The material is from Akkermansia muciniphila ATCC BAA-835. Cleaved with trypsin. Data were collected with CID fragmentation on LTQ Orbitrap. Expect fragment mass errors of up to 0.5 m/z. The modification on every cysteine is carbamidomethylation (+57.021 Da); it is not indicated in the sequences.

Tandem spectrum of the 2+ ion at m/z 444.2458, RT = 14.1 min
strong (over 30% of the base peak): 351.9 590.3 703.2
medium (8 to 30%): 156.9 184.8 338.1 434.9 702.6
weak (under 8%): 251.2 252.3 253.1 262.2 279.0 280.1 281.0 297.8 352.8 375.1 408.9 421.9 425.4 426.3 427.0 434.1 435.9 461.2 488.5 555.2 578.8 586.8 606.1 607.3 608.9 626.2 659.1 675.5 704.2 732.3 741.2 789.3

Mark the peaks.
y6 at 703.2 | y6++ at 351.9 | y5 at 590.3 | b2 at 184.8 | precursor-H2O++ at 434.9 | a2 at 156.9 | y4 at 461.2 | b6 at 626.2 | b4 at 427.0 | b7 at 741.2 | y6 isotope at 704.2 | b5 at 555.2

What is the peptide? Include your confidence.
ALIEQADK 99%

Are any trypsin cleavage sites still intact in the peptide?
The peptide contains none.